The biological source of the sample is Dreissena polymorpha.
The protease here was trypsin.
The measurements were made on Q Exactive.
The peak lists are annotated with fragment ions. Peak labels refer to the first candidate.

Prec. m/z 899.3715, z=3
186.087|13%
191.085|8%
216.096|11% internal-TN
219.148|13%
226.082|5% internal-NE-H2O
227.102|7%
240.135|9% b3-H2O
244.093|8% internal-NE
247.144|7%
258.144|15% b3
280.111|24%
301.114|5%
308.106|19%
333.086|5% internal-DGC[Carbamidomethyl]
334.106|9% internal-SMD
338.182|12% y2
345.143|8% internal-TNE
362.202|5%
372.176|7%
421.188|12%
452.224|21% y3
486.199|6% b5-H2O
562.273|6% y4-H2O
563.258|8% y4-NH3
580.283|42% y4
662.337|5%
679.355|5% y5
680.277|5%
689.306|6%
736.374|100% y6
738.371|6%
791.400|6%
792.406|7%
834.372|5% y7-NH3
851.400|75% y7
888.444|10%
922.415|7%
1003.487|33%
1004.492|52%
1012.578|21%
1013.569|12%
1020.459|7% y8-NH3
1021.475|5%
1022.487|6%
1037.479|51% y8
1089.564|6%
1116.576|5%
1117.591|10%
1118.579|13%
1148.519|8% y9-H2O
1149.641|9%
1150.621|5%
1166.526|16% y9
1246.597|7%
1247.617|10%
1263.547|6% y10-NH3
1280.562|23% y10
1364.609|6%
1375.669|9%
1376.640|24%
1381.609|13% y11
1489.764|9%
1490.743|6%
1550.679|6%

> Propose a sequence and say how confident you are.
* GISMDGC[Carbamidomethyl]YSTGWTNEWDGVQNYR | 0.90

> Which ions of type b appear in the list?
b3.

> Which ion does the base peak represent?
m/z 736.374 is identified as y6, representing the last 6 residues (GVQNYR), charge 1+.

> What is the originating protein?
Dermatopontin (DPMN_014567, A0A9D4N9X5), residues 121 to 143.